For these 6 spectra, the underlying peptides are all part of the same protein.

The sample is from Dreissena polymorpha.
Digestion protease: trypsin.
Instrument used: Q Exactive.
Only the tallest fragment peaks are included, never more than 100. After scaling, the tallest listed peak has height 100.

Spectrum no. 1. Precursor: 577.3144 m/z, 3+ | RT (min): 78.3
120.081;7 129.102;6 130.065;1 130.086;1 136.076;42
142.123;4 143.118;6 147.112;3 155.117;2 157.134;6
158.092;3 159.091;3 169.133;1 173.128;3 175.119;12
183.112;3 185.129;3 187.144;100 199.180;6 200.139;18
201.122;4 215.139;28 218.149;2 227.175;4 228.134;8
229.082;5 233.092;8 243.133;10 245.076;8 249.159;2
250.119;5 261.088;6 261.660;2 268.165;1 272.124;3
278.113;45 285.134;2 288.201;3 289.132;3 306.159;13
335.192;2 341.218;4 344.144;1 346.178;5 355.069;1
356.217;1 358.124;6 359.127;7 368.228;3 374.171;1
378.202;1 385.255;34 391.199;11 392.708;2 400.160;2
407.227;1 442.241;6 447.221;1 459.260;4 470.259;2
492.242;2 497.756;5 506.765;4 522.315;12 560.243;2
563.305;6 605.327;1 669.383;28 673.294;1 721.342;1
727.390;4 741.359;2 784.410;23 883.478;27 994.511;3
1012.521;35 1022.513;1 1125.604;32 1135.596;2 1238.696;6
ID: TLYNILEVDFHPLR (prob. 0.99)
Fragment ions:
| m/z | ion |
|---|---|
| 120.081 | imm(F) |
| 136.076 | imm(Y) |
| 158.092 | y1-NH3 |
| 175.119 | y1 |
| 187.144 | a2 |
| 199.180 | internal-IL-CO |
| 200.139 | internal-NI-CO |
| 215.139 | b2 |
| 227.175 | internal-IL |
| 228.134 | internal-NI |
| 243.133 | internal-LE |
| 250.119 | internal-YN-CO |
| 261.660 | y4 2+ |
| 278.113 | internal-YN |
| 285.134 | internal-FH |
| 288.201 | y2 |
| 335.192 | y5 2+ |
| 341.218 | internal-NIL |
| 344.144 | internal-EVD |
| 356.217 | internal-ILE |
| 368.228 | y3-NH3 |
| 378.202 | b3 |
| 385.255 | y3 |
| 391.199 | internal-LYN |
| 392.708 | y6 2+ |
| 400.160 | internal-DFH |
| 442.241 | y7 2+ |
| 470.259 | internal-NILE |
| 492.242 | b4 |
| 497.756 | y8-H2O 2+ |
| 506.765 | y8 2+ |
| 522.315 | y4 |
| 563.305 | y9 2+ |
| 605.327 | b5 |
| 669.383 | y5 |
| 784.410 | y6 |
| 883.478 | y7 |
| 994.511 | y8-H2O |
| 1012.521 | y8 |
| 1125.604 | y9 |
| 1238.696 | y10 |

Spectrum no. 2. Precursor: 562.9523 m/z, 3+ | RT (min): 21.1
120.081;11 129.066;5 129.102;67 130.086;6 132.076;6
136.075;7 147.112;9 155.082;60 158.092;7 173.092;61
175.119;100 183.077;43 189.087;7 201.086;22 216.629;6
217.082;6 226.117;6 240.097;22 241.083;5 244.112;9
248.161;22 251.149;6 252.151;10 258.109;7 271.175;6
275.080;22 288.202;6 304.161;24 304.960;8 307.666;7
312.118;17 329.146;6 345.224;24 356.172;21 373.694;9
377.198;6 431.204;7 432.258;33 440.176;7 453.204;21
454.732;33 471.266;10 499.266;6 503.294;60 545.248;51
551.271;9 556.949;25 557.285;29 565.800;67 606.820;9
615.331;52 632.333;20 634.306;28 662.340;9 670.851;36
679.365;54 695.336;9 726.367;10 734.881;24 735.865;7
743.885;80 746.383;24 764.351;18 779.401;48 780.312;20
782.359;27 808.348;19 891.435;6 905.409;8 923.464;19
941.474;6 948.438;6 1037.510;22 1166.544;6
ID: EAEQVRLDNEAKER (prob. 0.99)
Fragment ions:
| m/z | ion |
|---|---|
| 158.092 | y1-NH3 |
| 173.092 | a2 |
| 175.119 | y1 |
| 183.077 | b2-H2O |
| 201.086 | b2 |
| 216.629 | y3 2+ |
| 240.097 | internal-EQ-H2O |
| 252.151 | y4 2+ |
| 258.109 | internal-EQ |
| 304.161 | y2 |
| 307.666 | y5-H2O 2+ |
| 312.118 | b3-H2O |
| 329.146 | internal-AEQ |
| 373.694 | y6 2+ |
| 431.204 | y7 2+ |
| 432.258 | y3 |
| 440.176 | b4-H2O |
| 499.266 | internal-RLDN |
| 503.294 | y4 |
| 556.949 | p-H2O 3+ |
| 557.285 | p-NH3 3+ |
| 565.800 | y9 2+ |
| 606.820 | y10-NH3 2+ |
| 615.331 | y10 2+ |
| 632.333 | y5 |
| 670.851 | y11-NH3 2+ |
| 679.365 | y11 2+ |
| 695.336 | b6-H2O |
| 734.881 | y12-H2O 2+ |
| 743.885 | y12 2+ |
| 746.383 | y6 |
| 779.401 | y13 2+ |
| 923.464 | b8-H2O |
| 941.474 | b8 |
| 1037.510 | b9-H2O |
| 1166.544 | b10-H2O |

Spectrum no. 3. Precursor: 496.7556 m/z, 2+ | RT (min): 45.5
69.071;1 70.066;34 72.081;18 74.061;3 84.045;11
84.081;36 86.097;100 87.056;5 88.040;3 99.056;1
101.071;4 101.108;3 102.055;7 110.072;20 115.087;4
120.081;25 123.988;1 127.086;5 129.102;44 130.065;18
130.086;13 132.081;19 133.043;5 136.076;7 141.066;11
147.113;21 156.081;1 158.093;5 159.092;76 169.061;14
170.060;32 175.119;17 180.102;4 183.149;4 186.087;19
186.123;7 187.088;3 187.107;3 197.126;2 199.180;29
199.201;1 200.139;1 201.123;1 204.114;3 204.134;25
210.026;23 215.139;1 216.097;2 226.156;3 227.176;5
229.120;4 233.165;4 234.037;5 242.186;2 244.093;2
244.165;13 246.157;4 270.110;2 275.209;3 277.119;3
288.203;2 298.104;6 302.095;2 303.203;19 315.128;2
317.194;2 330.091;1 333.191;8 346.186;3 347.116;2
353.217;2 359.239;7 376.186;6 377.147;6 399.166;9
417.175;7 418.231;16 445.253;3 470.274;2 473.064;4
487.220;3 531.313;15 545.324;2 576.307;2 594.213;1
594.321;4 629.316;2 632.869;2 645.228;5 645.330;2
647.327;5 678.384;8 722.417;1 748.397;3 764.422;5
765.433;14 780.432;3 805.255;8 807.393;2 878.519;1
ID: ANEFIDVGK (prob. 0.99)
Fragment ions:
| m/z | ion |
|---|---|
| 72.081 | imm(V) |
| 84.045 | imm(E-H2O) |
| 84.081 | imm(K-NH3) |
| 86.097 | imm(L/I) |
| 87.056 | imm(N) |
| 88.040 | imm(D) |
| 101.108 | imm(K) |
| 102.055 | imm(E) |
| 120.081 | imm(F) |
| 129.102 | y1-H2O |
| 130.086 | y1-NH3 |
| 147.113 | y1 |
| 158.093 | a2 |
| 169.061 | b2-NH3 |
| 186.087 | b2 |
| 186.123 | y2-H2O |
| 187.107 | y2-NH3 |
| 204.134 | y2 |
| 298.104 | b3-NH3 |
| 303.203 | y3 |
| 315.128 | b3 |
| 376.186 | internal-FID |
| 418.231 | y4 |
| 531.313 | y5 |
| 678.384 | y6 |

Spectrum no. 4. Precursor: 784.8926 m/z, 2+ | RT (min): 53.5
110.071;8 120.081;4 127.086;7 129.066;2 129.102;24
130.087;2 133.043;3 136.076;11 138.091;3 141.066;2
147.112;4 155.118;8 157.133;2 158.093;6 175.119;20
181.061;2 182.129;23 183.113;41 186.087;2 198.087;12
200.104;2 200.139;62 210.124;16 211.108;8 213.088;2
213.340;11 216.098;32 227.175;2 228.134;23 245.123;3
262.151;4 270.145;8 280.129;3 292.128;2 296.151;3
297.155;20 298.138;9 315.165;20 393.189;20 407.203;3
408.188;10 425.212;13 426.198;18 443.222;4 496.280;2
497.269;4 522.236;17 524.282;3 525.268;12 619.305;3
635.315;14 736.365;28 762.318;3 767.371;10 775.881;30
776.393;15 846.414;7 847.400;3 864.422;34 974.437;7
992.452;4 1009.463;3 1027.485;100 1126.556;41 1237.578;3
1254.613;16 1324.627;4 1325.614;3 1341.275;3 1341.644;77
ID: QVSQVYQTIEMSR (prob. 0.99)
Fragment ions:
| m/z | ion |
|---|---|
| 136.076 | imm(Y) |
| 158.093 | y1-NH3 |
| 175.119 | y1 |
| 198.087 | internal-SQ-H2O |
| 200.139 | a2 |
| 210.124 | b2-H2O |
| 211.108 | b2-NH3 |
| 216.098 | internal-SQ |
| 228.134 | b2 |
| 245.123 | y2-NH3 |
| 262.151 | y2 |
| 292.128 | internal-YQ |
| 297.155 | b3-H2O |
| 298.138 | b3-NH3 |
| 315.165 | b3 |
| 393.189 | y3 |
| 425.212 | b4-H2O |
| 426.198 | b4-NH3 |
| 443.222 | b4 |
| 522.236 | y4 |
| 524.282 | b5-H2O |
| 525.268 | b5-NH3 |
| 635.315 | y5 |
| 736.365 | y6 |
| 775.881 | p-H2O 2+ |
| 846.414 | y7-H2O |
| 847.400 | y7-NH3 |
| 864.422 | y7 |
| 1027.485 | y8 |
| 1126.556 | y9 |
| 1237.578 | y10-NH3 |
| 1254.613 | y10 |
| 1324.627 | y11-NH3 |
| 1341.644 | y11 |

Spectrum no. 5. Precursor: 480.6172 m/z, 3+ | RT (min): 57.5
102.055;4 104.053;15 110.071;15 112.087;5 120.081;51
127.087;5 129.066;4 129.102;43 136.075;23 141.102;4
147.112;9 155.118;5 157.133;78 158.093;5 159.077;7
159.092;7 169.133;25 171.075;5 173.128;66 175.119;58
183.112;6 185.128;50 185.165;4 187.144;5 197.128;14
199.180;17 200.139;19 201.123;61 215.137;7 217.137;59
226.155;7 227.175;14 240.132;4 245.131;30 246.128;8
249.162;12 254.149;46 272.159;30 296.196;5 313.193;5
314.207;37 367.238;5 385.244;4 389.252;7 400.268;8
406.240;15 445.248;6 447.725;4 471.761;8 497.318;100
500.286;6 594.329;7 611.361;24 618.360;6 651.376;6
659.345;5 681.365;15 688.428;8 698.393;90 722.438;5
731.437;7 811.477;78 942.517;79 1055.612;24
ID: LASLLMLSNPPKR (prob. 0.99)
Fragment ions:
| m/z | ion |
|---|---|
| 104.053 | imm(M) |
| 112.087 | imm(R-NH3) |
| 157.133 | a2 |
| 158.093 | y1-NH3 |
| 159.077 | internal-AS |
| 173.128 | internal-SL-CO |
| 175.119 | y1 |
| 183.112 | internal-SL-H2O |
| 185.128 | b2 |
| 199.180 | internal-LL-CO |
| 201.123 | internal-SL |
| 217.137 | internal-LM-CO |
| 226.155 | internal-PK |
| 227.175 | internal-LL |
| 245.131 | internal-LM |
| 249.162 | y4 2+ |
| 254.149 | b3-H2O |
| 272.159 | b3 |
| 296.196 | internal-SLL-H2O |
| 314.207 | internal-SLL |
| 367.238 | b4-H2O |
| 385.244 | b4 |
| 400.268 | y3 |
| 406.240 | y7 2+ |
| 445.248 | internal-SLLM |
| 471.761 | y8 2+ |
| 497.318 | y4 |
| 594.329 | y5-NH3 |
| 611.361 | y5 |
| 681.365 | y6-NH3 |
| 698.393 | y6 |
| 811.477 | y7 |
| 942.517 | y8 |

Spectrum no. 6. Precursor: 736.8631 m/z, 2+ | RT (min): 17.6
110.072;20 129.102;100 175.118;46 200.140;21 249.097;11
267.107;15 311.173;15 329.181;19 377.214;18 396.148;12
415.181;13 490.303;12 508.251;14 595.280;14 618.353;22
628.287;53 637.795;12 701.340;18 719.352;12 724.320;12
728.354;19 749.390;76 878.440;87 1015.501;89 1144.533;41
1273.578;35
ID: AKEEHEMQITTR (prob. 0.99)
Fragment ions:
| m/z | ion |
|---|---|
| 110.072 | imm(H) |
| 175.118 | y1 |
| 200.140 | b2 |
| 249.097 | internal-EH-H2O |
| 267.107 | internal-EH |
| 311.173 | b3-H2O |
| 329.181 | b3 |
| 377.214 | y3 |
| 396.148 | internal-EEH |
| 490.303 | y4 |
| 508.251 | y8 2+ |
| 595.280 | b5 |
| 618.353 | y5 |
| 628.287 | y10-H2O 2+ |
| 701.340 | y11 2+ |
| 724.320 | b6 |
| 728.354 | p-NH3 2+ |
| 749.390 | y6 |
| 878.440 | y7 |
| 1015.501 | y8 |
| 1144.533 | y9 |
| 1273.578 | y10 |

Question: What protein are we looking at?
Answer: Eukaryotic translation initiation factor 3 subunit A (DPMN_164992, A0A9D4EW33).

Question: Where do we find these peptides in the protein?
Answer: ANEFIDVGK (15-23), LASLLMLSNPPKR (355-367), TLYNILEVDFHPLR (389-402), QVSQVYQTIEMSR (438-450), EAEQVRLDNEAKER (609-622), AKEEHEMQITTR (739-750).

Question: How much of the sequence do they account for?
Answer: The protein has 1299 residues and they cover 75 of them (6%).